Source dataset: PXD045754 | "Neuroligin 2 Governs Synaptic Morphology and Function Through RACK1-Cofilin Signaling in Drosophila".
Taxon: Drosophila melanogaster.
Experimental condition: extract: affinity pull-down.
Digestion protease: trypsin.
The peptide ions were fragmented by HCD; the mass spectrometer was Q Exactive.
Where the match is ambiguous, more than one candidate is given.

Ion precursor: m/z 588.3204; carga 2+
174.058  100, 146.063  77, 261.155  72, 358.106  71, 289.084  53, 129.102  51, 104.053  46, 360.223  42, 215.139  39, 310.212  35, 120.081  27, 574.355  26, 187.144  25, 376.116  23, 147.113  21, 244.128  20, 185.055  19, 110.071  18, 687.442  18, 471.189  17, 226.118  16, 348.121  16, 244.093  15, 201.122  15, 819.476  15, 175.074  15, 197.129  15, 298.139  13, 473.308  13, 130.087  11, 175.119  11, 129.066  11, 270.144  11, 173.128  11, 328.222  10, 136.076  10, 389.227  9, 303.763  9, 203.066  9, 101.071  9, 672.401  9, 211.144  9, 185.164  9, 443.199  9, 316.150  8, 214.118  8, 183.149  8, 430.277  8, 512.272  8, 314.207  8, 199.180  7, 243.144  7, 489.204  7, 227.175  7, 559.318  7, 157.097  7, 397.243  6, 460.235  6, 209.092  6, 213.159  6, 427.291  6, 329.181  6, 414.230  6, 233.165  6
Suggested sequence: [Acetyl]-MDSLITIVNK (0.99)
PTMs: acetylation on the N-terminus | Error: -0.4 ppm | Explained intensity: 77% | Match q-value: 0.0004 | Protein's organism: Drosophila melanogaster | Precursor neutral mass: 1174.626 Da
Labelled peaks: imm(M) 104.053; y1-H2O 129.102; y1-NH3 130.087; a1 146.063; y1 147.113; int(SL-CO) 173.128; b1 174.058; int(DS-H2O) 185.055; int(IV-CO) 185.164; int(IT-CO) 187.144; int(IT-H2O) 197.129; int(LI-CO) 199.180; int(SL) 201.122; int(DS) 203.066; int(IV) 213.159; int(VN) 214.118; int(IT) 215.139; int(LI) 227.175; y2-H2O 243.144; y2-NH3 244.128; y2 261.155; b2 289.084; int(DSL-H2O) 298.139; int(LIT-H2O) 310.212; int(SLI) 314.207; int(DSL) 316.150; int(LIT) 328.222; a3 348.121; b3-H2O 358.106; y3 360.223; b3 376.116; int(ITIV) 427.291; b4-H2O 471.189; y4 473.308; b4 489.204; y5 574.355; y6 687.442